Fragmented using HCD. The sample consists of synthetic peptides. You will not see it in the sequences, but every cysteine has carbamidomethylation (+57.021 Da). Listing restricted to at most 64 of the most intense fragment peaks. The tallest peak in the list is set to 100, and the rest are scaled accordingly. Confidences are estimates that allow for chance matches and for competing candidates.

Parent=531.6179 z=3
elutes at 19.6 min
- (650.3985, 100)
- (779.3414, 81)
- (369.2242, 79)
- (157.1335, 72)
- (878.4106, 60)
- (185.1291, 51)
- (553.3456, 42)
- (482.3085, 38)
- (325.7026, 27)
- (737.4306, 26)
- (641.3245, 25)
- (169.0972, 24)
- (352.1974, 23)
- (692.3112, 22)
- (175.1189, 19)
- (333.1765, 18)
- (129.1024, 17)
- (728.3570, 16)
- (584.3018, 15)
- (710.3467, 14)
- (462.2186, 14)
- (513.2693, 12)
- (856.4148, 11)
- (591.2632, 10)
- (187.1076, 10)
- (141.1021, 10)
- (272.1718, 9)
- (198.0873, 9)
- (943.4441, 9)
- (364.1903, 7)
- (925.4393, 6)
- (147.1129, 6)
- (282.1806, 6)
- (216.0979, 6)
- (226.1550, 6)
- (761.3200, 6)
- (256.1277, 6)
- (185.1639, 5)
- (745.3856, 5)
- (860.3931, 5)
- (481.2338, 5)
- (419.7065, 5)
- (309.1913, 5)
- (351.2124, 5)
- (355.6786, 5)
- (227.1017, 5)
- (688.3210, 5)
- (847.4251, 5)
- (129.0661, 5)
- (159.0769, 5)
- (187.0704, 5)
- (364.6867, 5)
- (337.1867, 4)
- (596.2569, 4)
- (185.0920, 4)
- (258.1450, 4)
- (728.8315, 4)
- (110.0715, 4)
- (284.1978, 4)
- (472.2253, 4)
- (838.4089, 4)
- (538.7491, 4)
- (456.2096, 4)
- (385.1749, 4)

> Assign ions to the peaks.
129.0661 = internal AG; 157.1335 = internal AL-28; 159.0769 = internal SA; 169.0972 = b3-18(2+); 175.1189 = y1; 185.0920 = internal SP; 185.1291 = internal AL; 198.0873 = internal SQ-18; 216.0979 = internal SQ; 226.1550 = b2; 227.1017 = internal PE; 256.1277 = internal SPA; 272.1718 = y2; 282.1806 = internal PAL; 325.7026 = y6(2+); 337.1867 = b3-18; 351.2124 = y3-18; 352.1974 = y3-17; 355.6786 = b8-18(2+); 369.2242 = y3; 385.1749 = internal PESA; 419.7065 = b9-18(2+); 456.2096 = internal PESAA; 472.2253 = b10(2+); 482.3085 = y4; 513.2693 = b5; 553.3456 = y5; 584.3018 = b6; 641.3245 = b7; 650.3985 = y6; 710.3467 = b8-18; 728.3570 = b8; 737.4306 = y7; 838.4089 = b9-18; 856.4148 = b9; 925.4393 = b10-18; 943.4441 = b10

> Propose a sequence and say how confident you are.
KPESAAGSQSPALPPR, probability 99%

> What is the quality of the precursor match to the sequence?
By calculation the m/z is 531.6179, which means an error of 0.0 ppm.